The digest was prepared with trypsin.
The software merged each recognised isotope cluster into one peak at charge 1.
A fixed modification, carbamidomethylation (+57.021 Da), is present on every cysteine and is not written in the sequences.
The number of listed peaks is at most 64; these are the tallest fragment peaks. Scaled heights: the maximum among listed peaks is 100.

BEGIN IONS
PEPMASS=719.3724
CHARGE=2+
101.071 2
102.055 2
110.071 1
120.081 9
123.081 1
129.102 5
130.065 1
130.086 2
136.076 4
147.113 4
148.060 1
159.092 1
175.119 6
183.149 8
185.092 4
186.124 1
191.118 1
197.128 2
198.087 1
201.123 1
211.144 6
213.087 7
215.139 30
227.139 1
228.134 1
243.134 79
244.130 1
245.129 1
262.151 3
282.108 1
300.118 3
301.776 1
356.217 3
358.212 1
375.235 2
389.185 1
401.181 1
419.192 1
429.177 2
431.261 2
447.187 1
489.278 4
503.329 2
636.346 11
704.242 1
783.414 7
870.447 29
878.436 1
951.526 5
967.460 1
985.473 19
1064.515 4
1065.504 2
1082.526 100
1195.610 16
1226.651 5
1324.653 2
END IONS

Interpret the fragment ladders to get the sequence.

The precursor is at m/z 719.3724, its charge is 2+, and its neutral mass is 1436.730 Da.

y fragments, read from the C-terminus, starting with one water and one proton (19.018):
y1 175.119: +156.101 = R
y2 262.151: +87.032 = S
y3 375.235: +113.084 = L/I
y4 489.278: +114.043 = N
y5 636.346: +147.068 = F
y6 783.414: +147.068 = F
y7 870.447: +87.033 = S
y8 985.473: +115.026 = D
y9 1082.526: +97.053 = P
y10 1195.610: +113.084 = L/I
y11 1324.653: +129.043 = E
MH+ minus the last y ion: 113.08 = L/I

Starting from a proton (1.007), the b series reads from the N-terminus:
b2 243.134: +242.127 = a gap, perhaps E + L/I, or K + N
b3 356.217: +113.083 = L/I

The spectrum is assigned to IELPDSFFNLSR, calculated mass 1436.730 Da. Caveat: nothing in these steps tells L from I.

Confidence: 99%
Fragment matches: imm. E (102.055) | imm. F (120.081) | y1 (175.119) | int LP-CO (183.149) | int PD-CO (185.092) | int LS (201.123) | int LP (211.144) | int PD (213.087) | a2 (215.139) | int NL (228.134) | b2 (243.134) | y2 (262.151) | int PDS-H2O (282.108) | int PDS (300.118) | b3 (356.217) | y3-NH3 (358.212) | y3 (375.235) | int PDSF (447.187) | y4 (489.278) | y5 (636.346) | y6 (783.414) | y7 (870.447) | y8-H2O (967.460) | y8 (985.473) | y9-H2O (1064.515) | y9-NH3 (1065.504) | y9 (1082.526) | y10 (1195.610) | y11 (1324.653)